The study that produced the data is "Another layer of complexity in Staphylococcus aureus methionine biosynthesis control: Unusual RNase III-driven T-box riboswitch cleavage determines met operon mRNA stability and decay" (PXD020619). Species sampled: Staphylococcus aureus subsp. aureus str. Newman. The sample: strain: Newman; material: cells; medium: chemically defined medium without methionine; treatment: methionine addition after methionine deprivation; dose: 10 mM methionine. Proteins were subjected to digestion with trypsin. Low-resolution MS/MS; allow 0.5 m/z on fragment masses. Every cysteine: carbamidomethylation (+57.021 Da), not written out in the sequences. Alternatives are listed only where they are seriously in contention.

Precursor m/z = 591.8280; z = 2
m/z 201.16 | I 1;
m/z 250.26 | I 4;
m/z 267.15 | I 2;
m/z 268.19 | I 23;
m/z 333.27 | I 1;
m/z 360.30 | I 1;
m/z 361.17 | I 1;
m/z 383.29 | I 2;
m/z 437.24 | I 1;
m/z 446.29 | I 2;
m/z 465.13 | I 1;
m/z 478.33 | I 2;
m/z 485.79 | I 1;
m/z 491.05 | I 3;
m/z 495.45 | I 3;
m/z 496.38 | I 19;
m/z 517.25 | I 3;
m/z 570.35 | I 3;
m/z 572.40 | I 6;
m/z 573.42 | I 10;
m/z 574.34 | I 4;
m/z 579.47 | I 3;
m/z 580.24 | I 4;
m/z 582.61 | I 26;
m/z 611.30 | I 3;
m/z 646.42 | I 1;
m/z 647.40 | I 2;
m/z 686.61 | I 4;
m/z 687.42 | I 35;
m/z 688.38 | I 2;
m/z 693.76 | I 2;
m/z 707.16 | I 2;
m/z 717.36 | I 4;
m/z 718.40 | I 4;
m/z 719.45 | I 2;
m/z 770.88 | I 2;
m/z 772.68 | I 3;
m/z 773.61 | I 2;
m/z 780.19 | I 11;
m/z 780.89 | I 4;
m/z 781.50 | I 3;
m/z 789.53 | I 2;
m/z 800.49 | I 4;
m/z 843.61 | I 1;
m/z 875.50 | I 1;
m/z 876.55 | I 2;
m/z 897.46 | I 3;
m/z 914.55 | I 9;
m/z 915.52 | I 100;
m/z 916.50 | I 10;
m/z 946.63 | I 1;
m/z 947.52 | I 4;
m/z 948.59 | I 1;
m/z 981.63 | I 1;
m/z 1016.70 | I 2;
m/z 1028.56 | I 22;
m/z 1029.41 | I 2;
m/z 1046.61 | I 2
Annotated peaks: {"y2 +LK[Label:13C(6)15N(2)]": 268.19, "y3 +D": 383.29, "y4 +I": 496.38, "y5 +D": 611.30, "b4": 572.40, "b5 +D": 687.42, "b6 +I": 800.49, "b7 +D": 915.52, "b8 +L": 1028.56, "y2-18": 250.26, "b7-18": 897.46, "parent-18^2+": 582.61, "b5 13C": 688.38, "b7 13C": 916.50, "b8 13C": 1029.41}
Leading candidate: R[Label:13C(6)15N(4)]YLEDIDLK[Label:13C(6)15N(2)] [99%]
Modifications: a heavy SILAC label on R1 and a heavy SILAC label on K9; Calculated mass: 1181.6411 Da; Mass error: +0.3 ppm; Explained intensity: 68%; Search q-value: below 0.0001; Protein match: Uncharacterized protein (NWMN_0347, A0A0H3K6W6); Position in protein: 77-85; Protein's organism: Staphylococcus aureus; Neutral mass: 1181.641 Da; Order taken from the database: R1-E4